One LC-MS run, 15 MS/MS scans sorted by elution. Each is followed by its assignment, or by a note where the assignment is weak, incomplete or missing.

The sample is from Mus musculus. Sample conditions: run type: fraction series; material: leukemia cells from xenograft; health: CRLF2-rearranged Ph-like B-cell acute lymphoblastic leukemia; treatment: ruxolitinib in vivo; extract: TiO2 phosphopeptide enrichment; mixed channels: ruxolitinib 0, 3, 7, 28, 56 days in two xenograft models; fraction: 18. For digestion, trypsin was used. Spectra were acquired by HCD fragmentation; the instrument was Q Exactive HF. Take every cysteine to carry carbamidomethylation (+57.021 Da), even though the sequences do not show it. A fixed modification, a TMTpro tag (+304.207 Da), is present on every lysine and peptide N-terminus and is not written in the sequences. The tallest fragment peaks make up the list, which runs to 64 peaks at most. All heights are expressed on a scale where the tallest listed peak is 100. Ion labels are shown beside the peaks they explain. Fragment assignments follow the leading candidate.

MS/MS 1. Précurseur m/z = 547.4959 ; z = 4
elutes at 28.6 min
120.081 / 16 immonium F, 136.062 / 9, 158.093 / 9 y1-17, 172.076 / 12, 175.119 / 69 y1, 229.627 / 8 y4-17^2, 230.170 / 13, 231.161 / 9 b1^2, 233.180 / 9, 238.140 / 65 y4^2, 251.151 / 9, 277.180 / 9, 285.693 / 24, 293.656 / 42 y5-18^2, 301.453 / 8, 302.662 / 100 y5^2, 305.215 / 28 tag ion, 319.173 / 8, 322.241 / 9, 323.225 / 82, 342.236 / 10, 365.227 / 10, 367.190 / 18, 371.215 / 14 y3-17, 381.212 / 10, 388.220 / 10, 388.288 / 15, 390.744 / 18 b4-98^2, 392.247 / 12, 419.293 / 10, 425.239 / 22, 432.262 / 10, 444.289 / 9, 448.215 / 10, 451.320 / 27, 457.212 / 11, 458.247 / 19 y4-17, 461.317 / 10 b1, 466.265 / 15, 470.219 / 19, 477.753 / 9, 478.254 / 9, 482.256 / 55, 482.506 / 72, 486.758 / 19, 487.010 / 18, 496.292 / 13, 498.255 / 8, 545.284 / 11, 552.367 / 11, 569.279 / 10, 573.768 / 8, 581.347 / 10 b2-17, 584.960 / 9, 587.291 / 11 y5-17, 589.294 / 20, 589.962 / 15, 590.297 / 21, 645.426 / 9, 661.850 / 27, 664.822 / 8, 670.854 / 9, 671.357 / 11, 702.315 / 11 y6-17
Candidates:
1. RHLS[Phospho]M[Oxidation]QS[Phospho]FDESGRR with an M+1 precursor - 80%

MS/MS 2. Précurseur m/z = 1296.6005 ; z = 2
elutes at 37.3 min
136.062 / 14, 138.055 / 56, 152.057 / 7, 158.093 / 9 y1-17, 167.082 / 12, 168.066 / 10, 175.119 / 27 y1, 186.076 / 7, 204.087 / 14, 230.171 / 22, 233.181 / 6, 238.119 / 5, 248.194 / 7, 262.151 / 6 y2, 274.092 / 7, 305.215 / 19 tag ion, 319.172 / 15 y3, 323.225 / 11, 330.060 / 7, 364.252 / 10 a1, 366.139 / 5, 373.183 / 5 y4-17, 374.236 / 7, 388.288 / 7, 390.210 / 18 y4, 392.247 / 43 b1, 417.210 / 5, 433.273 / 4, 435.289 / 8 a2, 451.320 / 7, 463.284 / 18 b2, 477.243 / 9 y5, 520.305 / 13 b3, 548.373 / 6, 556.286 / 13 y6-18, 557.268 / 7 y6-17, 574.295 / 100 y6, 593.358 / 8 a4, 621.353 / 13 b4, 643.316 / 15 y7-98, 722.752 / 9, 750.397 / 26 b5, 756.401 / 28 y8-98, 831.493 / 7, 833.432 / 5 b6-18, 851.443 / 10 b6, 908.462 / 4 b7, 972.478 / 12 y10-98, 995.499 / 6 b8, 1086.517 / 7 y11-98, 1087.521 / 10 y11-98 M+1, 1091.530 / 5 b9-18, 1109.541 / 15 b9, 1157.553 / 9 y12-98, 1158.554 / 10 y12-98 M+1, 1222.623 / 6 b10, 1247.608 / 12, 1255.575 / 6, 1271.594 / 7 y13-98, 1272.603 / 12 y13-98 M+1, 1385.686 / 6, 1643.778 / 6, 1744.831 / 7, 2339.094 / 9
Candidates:
1. SAGTETGSNINANSELS[Phospho]PSAGSR with an M+1 precursor - 99%
Theoretical neutral mass: 2590.1833 Da
Explained intensity: 65%
Source protein: Sister chromatid cohesion protein PDS5 homolog A (Pds5a, Q6A026)

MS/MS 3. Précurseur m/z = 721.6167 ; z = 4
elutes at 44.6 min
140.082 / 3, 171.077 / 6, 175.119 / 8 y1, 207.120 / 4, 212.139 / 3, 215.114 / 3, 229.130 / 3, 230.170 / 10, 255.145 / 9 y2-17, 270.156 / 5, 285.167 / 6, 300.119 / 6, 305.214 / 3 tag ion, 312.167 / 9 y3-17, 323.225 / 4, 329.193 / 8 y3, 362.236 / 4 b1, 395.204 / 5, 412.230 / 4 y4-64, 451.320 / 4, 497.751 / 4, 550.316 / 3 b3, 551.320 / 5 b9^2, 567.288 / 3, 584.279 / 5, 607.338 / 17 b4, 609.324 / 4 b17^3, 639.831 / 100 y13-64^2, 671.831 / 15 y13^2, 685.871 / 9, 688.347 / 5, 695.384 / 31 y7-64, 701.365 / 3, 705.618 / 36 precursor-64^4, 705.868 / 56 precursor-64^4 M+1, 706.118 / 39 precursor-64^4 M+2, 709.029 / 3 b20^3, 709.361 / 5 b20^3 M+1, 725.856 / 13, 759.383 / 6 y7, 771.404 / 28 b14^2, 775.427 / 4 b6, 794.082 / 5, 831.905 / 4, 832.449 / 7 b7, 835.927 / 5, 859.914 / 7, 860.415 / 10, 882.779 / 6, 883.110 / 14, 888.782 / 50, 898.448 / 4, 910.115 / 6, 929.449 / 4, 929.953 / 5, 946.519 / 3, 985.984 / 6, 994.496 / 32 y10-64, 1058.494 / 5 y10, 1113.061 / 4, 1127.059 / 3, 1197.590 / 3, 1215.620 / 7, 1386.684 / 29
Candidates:
1. GSTGPAGIRGPNGDAGRP[Oxidation]GEP[Oxidation]GLM[Oxidation]GPR - 40%

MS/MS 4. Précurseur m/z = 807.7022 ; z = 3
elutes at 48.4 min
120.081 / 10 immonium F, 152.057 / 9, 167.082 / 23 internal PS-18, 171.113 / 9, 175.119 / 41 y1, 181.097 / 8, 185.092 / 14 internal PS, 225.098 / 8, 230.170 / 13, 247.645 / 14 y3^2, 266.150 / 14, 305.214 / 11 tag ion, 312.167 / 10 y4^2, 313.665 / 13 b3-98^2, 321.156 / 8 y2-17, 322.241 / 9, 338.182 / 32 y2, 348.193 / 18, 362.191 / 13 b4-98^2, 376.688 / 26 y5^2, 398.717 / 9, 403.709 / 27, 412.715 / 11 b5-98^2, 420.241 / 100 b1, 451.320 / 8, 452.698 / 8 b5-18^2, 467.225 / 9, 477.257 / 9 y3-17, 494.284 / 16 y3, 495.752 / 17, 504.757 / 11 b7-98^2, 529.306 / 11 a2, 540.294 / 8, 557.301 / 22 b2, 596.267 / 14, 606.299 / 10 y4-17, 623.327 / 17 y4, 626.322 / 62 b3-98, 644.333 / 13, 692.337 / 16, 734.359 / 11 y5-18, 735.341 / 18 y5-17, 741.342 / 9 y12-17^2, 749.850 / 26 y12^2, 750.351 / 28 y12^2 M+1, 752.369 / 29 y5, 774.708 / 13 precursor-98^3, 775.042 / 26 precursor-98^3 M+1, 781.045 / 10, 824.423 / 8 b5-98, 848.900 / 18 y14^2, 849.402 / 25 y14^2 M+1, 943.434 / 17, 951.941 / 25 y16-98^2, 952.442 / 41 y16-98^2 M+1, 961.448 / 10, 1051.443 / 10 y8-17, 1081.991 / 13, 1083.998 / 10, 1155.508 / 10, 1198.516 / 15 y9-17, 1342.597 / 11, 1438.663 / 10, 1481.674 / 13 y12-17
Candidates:
1. DHS[Phospho]PTPSVFNSDEERYR with an M+1 precursor - 90%
2. DHSPT[Phospho]PSVFNSDEERYR with an M+1 precursor - 5%
Theoretical neutral mass: 2419.0766 Da
Explained intensity: 73%
Source protein: Pre-mRNA 3'-end-processing factor FIP1 (Fip1l1, Q9D824)

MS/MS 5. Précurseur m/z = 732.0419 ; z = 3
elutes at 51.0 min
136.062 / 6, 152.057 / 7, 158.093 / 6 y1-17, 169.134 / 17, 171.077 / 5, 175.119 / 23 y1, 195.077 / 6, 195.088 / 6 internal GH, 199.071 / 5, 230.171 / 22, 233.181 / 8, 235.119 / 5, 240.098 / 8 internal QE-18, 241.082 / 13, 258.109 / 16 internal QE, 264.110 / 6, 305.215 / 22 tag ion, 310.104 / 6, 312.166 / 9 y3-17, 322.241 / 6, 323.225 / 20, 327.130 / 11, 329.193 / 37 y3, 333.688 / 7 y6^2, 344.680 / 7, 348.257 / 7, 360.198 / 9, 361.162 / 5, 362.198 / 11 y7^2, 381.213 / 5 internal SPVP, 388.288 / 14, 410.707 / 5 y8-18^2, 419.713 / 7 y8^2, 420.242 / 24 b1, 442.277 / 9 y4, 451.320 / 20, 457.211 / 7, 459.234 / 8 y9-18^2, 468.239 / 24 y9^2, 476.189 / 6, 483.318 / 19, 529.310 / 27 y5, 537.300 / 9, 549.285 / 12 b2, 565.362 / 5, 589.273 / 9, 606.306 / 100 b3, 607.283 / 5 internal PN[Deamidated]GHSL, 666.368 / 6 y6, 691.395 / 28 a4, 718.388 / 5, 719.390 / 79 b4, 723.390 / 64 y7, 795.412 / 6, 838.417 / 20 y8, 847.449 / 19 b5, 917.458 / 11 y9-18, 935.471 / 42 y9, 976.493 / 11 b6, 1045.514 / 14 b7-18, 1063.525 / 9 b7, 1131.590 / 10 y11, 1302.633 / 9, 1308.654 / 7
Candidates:
1. DEGIQESPVPN[Deamidated]GHSLPGR - 99%
Theoretical neutral mass: 2193.0987 Da
Precursor error: +2.4 ppm
Explained intensity: 71%
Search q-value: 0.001
Source protein: Paired box protein Pax-5 (Pax5, Q02650)

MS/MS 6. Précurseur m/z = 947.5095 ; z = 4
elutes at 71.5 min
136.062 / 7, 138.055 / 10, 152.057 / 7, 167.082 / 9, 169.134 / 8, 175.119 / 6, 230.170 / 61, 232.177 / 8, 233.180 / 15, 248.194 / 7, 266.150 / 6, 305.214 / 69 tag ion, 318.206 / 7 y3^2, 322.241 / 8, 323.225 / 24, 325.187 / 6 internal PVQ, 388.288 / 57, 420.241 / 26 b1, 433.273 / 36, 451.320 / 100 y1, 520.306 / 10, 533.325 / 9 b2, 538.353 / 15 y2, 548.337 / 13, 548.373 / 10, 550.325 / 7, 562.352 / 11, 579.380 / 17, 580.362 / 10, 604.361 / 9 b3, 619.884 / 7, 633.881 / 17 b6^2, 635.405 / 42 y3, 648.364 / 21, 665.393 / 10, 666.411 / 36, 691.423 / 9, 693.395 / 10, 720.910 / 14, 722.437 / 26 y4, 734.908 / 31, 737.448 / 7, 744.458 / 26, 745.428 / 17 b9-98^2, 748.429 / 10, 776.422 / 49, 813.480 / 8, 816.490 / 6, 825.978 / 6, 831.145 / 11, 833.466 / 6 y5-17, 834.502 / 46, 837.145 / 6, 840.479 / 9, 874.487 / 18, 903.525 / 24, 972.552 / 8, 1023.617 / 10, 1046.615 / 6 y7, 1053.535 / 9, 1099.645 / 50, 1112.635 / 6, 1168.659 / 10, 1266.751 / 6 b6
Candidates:
1. DIATEKPGS[Phospho]PVKSTPAS[Phospho]PVQSPSK with an M+2 precursor - 50%
2. DIATEKPGS[Phospho]PVKST[Phospho]PASPVQSPSK with an M+2 precursor - 25%
3. DIATEKPGS[Phospho]PVKS[Phospho]TPASPVQSPSK with an M+2 precursor - 10%
Source protein: Beta-adducin (Add2, Q9QYB8)

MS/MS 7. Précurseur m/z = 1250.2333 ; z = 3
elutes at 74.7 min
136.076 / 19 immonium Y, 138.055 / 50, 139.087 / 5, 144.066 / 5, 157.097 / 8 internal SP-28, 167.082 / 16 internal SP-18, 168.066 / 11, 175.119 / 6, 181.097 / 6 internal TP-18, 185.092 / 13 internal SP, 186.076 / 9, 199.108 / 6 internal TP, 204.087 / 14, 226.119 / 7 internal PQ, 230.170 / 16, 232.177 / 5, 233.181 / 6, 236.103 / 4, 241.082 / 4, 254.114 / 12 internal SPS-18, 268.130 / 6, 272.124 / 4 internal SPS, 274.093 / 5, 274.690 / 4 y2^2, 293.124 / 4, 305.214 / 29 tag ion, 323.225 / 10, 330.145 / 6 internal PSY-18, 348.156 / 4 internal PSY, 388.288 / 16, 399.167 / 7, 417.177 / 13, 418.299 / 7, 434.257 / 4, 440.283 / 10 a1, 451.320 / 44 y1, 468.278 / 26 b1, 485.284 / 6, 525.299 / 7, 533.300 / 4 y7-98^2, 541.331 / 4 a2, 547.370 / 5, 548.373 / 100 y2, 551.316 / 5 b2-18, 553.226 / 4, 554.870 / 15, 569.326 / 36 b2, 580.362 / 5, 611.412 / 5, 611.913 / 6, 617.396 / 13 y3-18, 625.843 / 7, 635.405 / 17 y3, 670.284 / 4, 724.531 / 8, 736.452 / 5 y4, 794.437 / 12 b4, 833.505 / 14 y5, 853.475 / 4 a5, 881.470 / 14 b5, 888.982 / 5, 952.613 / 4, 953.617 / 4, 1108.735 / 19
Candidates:
1. YTPQSPTYTPSS[Phospho]PSYSPSSPSYS[Phospho]PTSPK with an M+2 precursor - 30%
2. YTPQSPTYT[Phospho]PSS[Phospho]PSYSPSSPSYSPTSPK with an M+2 precursor - 10%
3. YTPQSPTYTPSS[Phospho]PSYS[Phospho]PSSPSYSPTSPK with an M+2 precursor - 10%
4. YTPQSPTYTPS[Phospho]SPSYSPSSPSYS[Phospho]PTSPK with an M+2 precursor - 10%

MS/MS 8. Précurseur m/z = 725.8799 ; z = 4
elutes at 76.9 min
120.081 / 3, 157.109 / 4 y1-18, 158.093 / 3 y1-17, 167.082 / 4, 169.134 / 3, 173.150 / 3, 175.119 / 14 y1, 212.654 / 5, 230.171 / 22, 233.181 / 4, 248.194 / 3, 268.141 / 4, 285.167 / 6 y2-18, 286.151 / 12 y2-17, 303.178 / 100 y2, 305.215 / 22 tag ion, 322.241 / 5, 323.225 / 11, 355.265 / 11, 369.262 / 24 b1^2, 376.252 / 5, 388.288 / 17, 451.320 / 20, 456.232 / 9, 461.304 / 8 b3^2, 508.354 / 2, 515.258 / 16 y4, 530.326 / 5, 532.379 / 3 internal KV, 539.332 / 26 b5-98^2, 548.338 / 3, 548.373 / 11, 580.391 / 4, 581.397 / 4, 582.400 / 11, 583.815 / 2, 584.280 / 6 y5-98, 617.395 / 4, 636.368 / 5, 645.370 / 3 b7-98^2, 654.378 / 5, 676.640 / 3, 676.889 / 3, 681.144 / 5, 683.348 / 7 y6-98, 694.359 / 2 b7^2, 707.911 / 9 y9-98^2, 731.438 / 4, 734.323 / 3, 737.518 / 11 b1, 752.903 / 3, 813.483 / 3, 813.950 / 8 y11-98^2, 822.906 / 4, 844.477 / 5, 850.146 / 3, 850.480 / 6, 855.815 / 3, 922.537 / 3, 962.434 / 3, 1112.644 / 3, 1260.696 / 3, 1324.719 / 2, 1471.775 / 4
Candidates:
1. KPSSS[Phospho]PDLWKVS[Phospho]PDQR with an M+1 precursor - 90%
2. KPSS[Phospho]SPDLWKVS[Phospho]PDQR with an M+1 precursor - 5%
Theoretical neutral mass: 2898.4864 Da
Explained intensity: 53%
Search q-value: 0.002
Source protein: Chromosome alignment-maintaining phosphoprotein 1 (Champ1, Q8K327)

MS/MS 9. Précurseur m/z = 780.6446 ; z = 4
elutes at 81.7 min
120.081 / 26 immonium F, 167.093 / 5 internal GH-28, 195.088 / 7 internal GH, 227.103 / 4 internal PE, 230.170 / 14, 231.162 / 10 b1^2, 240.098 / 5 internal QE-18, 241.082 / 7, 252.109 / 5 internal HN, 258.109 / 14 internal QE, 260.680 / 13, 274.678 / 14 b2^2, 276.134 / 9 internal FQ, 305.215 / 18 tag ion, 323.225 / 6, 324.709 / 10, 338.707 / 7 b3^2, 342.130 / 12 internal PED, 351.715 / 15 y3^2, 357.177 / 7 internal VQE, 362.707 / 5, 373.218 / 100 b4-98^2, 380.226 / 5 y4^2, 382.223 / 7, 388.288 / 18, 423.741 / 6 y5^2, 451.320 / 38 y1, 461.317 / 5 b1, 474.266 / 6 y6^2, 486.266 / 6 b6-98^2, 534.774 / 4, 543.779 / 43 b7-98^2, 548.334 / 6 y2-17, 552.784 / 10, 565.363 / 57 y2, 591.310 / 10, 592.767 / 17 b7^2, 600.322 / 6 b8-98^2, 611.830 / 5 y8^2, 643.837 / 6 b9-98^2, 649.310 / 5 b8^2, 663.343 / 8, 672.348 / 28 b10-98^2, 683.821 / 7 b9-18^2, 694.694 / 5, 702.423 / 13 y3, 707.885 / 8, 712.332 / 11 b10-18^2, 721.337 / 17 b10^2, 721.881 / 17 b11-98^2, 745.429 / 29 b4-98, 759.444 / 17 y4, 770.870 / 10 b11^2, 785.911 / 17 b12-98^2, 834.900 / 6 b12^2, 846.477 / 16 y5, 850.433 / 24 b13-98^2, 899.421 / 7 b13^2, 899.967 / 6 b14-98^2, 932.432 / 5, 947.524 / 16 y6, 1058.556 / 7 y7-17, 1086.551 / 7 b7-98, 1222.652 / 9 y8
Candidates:
1. RSQS[Phospho]PEDLSGVQEVFQTSGHNK with an M+1 precursor - 99%
Theoretical neutral mass: 3117.5378 Da
Explained intensity: 85%
Source protein: Proliferation marker protein Ki-67 (Mki67, E9PVX6)

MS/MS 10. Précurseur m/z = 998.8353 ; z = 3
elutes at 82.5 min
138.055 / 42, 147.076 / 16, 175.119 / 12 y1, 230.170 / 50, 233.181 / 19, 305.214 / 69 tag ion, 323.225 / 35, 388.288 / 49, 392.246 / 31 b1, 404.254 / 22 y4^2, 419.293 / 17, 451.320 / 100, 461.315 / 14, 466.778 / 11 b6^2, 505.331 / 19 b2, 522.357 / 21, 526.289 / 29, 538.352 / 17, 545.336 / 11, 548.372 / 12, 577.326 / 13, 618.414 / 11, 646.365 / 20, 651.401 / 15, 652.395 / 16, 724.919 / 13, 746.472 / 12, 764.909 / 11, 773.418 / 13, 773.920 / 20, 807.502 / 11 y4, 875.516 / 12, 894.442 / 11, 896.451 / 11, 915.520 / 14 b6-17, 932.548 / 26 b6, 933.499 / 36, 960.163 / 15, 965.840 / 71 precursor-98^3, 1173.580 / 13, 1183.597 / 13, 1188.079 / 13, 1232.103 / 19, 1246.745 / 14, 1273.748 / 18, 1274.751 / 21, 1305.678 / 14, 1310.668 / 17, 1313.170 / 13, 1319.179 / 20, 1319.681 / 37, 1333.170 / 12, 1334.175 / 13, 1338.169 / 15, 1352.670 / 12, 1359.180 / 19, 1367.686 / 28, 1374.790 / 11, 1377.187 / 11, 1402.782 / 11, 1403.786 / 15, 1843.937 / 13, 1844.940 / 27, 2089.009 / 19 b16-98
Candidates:
1. SIRVDGNDVFAVY[Phospho]NAT[Phospho]KEAR with an M+1 precursor - 60%

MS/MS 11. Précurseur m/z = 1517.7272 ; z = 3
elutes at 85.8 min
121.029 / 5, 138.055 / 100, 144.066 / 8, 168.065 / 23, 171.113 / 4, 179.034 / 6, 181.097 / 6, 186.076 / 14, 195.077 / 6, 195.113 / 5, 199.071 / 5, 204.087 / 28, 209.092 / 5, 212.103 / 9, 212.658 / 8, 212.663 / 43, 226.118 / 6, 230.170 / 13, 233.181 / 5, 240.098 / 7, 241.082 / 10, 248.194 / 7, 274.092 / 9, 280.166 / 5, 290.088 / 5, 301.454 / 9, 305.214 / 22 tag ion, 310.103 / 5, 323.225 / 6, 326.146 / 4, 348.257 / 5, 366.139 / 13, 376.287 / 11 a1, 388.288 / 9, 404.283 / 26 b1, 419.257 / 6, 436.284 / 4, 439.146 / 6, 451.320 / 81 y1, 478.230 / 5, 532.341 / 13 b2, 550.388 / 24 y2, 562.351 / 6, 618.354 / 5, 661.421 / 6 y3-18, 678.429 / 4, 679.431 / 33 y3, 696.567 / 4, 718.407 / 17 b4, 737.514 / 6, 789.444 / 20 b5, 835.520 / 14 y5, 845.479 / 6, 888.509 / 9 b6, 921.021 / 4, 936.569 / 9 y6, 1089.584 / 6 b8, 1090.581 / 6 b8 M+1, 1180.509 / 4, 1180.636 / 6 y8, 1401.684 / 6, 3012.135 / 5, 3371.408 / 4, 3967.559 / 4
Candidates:
1. VQGEAVSNIQENTQT[Phospho]PTVQEESEEEEVDETGVEVK with an M+2 precursor - 45%
2. VQGEAVSNIQENTQTPTVQEES[Phospho]EEEEVDETGVEVK with an M+2 precursor - 20%
3. VQGEAVSNIQENT[Phospho]QTPTVQEESEEEEVDETGVEVK with an M+2 precursor - 10%
4. VQGEAVSNIQENTQTPT[Phospho]VQEESEEEEVDETGVEVK with an M+2 precursor - 10%
Source protein: Nascent polypeptide-associated complex subunit alpha (Naca, Q60817)

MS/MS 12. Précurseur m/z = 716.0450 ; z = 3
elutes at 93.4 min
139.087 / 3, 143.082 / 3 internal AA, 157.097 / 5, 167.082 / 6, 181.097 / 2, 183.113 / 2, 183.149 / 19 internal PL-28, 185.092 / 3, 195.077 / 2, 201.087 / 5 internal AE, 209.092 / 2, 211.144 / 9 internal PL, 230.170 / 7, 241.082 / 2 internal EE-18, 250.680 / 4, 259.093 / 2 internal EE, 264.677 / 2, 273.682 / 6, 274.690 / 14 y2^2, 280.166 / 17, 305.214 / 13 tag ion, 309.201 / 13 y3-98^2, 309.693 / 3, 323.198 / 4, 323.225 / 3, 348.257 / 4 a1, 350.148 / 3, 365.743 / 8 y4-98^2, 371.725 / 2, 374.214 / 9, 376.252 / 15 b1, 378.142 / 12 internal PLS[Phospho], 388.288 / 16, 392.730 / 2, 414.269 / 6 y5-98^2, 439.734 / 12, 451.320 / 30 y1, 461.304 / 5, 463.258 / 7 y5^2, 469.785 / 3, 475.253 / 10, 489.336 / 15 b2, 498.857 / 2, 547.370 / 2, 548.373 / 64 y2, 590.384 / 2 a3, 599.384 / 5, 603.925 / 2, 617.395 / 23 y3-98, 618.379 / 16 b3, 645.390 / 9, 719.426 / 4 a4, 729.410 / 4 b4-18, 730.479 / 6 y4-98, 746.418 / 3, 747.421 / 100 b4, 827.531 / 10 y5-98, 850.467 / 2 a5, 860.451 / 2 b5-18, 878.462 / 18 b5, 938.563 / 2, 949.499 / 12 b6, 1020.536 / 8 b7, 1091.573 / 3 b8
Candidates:
1. ALEEMAAAEPLS[Phospho]PK with an M+1 precursor - 99%
Theoretical neutral mass: 2144.1086 Da
Explained intensity: 74%
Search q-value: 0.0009
Source protein: Hemogen (Hemgn, Q9ERZ0)

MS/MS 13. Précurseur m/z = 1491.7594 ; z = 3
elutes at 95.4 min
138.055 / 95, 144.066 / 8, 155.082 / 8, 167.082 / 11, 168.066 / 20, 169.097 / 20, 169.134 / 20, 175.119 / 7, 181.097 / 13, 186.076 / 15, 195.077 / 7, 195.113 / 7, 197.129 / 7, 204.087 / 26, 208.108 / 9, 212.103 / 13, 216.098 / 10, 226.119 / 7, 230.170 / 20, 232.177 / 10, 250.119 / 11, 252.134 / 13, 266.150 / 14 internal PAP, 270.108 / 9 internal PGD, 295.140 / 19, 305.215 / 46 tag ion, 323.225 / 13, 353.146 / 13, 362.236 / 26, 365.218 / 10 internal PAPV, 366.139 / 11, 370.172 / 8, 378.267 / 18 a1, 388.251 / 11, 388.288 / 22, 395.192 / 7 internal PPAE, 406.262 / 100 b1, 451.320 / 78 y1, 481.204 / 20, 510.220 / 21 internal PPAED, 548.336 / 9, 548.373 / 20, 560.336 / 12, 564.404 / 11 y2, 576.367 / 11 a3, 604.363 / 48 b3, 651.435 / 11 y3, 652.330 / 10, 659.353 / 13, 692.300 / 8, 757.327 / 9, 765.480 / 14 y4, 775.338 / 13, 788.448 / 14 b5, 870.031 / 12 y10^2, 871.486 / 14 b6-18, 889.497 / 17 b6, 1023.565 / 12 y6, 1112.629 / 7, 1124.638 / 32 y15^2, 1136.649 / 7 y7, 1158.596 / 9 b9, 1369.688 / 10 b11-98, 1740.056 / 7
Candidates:
1. TPTPSTPGDT[Phospho]QPNT[Phospho]PAPVPPAEDGIKIEENSLK with an M+2 precursor - 85%
Theoretical neutral mass: 4470.2430 Da
Explained intensity: 46%
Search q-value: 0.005
Source protein: Chromodomain-helicase-DNA-binding protein 4 (Chd4, Q6PDQ2)

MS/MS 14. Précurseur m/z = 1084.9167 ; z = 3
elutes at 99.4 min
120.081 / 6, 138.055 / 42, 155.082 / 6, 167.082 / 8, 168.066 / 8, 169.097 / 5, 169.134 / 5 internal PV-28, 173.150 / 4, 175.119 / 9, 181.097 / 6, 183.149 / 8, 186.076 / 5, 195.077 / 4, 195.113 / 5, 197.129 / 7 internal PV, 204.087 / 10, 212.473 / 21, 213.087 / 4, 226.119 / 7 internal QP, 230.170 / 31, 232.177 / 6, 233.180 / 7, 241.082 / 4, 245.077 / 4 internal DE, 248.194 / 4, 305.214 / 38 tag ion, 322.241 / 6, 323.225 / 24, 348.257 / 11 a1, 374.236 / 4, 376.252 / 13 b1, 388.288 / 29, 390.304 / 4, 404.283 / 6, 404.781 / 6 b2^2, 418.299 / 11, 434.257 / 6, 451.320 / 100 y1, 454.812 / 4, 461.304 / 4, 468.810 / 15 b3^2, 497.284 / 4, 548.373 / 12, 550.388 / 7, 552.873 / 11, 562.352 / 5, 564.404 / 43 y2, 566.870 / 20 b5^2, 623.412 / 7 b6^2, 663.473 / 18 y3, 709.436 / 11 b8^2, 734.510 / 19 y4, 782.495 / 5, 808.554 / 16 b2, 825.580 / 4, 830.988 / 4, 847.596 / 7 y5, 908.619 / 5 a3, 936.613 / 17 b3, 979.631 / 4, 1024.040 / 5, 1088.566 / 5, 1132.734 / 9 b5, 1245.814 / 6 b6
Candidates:
1. AKQPVIGDQNSDS[Phospho]DEMLAVLK with an M+2 precursor - 50%
2. AKQPVIGDQNS[Phospho]DSDEMLAVLK with an M+2 precursor - 40%
3. AKQPVIGDQN[Deamidated]S[Phospho]DSDEMLAVLK with an M+1 precursor - 5%
Source protein: Transcriptional regulator ATRX (Atrx, Q61687)

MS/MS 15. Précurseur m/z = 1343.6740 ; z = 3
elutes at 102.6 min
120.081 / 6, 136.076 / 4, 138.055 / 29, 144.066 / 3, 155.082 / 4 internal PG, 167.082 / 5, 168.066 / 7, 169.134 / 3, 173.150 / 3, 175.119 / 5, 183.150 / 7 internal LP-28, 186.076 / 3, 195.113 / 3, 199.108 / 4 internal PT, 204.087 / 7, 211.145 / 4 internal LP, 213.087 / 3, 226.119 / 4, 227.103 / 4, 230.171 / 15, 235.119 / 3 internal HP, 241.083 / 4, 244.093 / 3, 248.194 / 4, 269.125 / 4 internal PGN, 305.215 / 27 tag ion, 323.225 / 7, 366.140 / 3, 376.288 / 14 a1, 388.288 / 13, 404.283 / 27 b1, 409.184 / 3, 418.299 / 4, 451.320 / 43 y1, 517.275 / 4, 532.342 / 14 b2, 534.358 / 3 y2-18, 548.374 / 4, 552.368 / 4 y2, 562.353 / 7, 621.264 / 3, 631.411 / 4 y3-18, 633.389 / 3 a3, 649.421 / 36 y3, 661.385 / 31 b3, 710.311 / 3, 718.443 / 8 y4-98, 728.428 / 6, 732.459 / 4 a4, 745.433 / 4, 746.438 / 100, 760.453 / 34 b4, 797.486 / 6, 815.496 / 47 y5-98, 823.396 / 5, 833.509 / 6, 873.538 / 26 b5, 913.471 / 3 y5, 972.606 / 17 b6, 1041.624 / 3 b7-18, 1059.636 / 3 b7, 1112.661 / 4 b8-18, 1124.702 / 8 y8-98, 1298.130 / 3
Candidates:
1. VQEVLVSAEEETEHPGNS[Phospho]ATEALPLVPS[Phospho]PTK with an M+2 precursor - 40%
2. VQEVLVSAEEETEHPGNSAT[Phospho]EALPLVPS[Phospho]PTK with an M+2 precursor - 25%
3. VQEVLVSAEEET[Phospho]EHPGNSATEALPLVPS[Phospho]PTK with an M+2 precursor - 20%
4. VQEVLVS[Phospho]AEEETEHPGNSATEALPLVPS[Phospho]PTK with an M+2 precursor - 5%
Source protein: Hemogen (Hemgn, Q9ERZ0)